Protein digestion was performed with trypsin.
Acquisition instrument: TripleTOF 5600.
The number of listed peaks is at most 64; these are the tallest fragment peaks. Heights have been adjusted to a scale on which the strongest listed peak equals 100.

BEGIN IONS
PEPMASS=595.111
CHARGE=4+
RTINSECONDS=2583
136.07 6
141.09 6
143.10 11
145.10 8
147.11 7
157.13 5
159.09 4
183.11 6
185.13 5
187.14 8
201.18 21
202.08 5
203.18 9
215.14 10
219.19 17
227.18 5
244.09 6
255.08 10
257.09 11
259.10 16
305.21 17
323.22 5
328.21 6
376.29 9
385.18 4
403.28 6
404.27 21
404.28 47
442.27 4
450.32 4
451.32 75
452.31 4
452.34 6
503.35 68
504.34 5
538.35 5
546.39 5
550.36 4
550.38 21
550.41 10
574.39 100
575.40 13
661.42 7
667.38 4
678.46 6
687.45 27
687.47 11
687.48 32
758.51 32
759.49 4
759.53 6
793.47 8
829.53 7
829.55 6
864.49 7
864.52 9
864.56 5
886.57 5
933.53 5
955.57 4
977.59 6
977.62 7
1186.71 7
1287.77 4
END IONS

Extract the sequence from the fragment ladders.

Since the precursor at m/z 595.111 has charge 4+, its neutral mass is 2376.415 Da.

Take water plus a proton (19.018) as the start and read the y series from the C-terminus:
y1 451.32: +432.30 = K(+304.21)
y2 550.38: +99.06 = V
y4 793.47: +243.09 = a gap consistent with D + Q, or E + N, or G + W
y5 864.52: +71.05 = A
y6 977.59: +113.07 = L/I
What remains between the final y ion and the whole peptide (MH+)? 1399.83 = a stretch that the mass alone does not identify

From a start of one proton (1.007), the b ions read from the N-terminal end:
b1 404.28: +403.27 = V with the terminal +304.21
b2 503.35: +99.07 = V
b3 574.39: +71.04 = A
b4 687.47: +113.08 = L/I
b5 758.51: +71.04 = A
b6 829.55: +71.04 = A
b7 886.57: +57.02 = G
b 1186.71: +300.14 = a gap consistent with H + Y, or N + W
b 1287.77: +101.06 = T

Given the precursor mass, the b ion at 1287.77 and the y ion at 977.59 break bonds that are 113.07 apart: L/I

The steps fix [iTRAQ8plex]-VVALAAG[gap 300.14]TLLA[gap 243.09]VK[iTRAQ8plex], where a mass stands for residues that they leave open. Read L as L or I.

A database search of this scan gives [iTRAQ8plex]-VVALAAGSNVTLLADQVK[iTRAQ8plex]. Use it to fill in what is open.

- SNV: calculated 300.143, observed 300.14
- DQ: calculated 243.086, observed 243.09
The whole peptide comes to 2376.420 Da, against 2376.415 measured.

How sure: 99%
Fragment annotation: int. AL-28 = 157.13 | int. AL = 185.13 | int. SN = 202.08 | int. LL = 227.18 | int. DQ = 244.09 | whole tag = 305.21 | a1 = 376.29 | b1 = 404.28 | y1 = 451.32 | b2 = 503.35 | a3 = 546.39 | y2 = 550.38 | b3 = 574.39 | y3-17 = 661.42 | b4 = 687.47 | b5 = 758.51 | y4 = 793.47 | b6 = 829.55 | y5 = 864.52 | b7 = 886.57 | y6 = 977.59 | b10 = 1186.71 | b11 = 1287.77